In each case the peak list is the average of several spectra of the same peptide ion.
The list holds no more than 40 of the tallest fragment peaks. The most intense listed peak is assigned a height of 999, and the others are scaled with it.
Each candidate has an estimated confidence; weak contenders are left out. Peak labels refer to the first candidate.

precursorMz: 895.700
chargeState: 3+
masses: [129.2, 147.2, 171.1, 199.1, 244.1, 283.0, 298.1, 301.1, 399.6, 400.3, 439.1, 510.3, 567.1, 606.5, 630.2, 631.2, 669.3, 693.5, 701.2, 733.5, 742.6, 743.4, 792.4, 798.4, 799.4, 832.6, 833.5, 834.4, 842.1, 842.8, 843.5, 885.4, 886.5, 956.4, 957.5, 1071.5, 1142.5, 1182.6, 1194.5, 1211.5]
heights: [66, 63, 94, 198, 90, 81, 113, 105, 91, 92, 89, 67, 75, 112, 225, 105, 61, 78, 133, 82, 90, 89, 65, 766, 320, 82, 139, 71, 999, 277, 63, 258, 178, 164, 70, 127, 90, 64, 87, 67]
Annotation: 129.2 is y1-H2O; 147.2 is y1; 244.1 is y2; 283.0 is a2; 301.1 is y3; 399.6 is y10++; 439.1 is b3; 567.1 is b5; 630.2 is y8; 631.2 is y8 iso1; 701.2 is y9; 792.4 is b8; 798.4 is y10; 799.4 is y10 iso1; 885.4 is y11; 886.5 is y11 iso1; 956.4 is y12; 957.5 is y12 iso1; 1071.5 is y13; 1211.5 is a13
Candidate: M[Oxidation]YQGAAGPDM[Oxidation]AGGMDQ[Deamidated]DASPAGGSGAGPK - 75%; else MYQ[Deamidated]GAAGPDM[Oxidation]AGGM[Oxidation]DQDASPAGGSGAGPK - 5%; else none of these - 20%

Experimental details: Species of origin: Zea mays. The fragments were produced by HCD. MS2 resolution: low (0.5 m/z tolerance).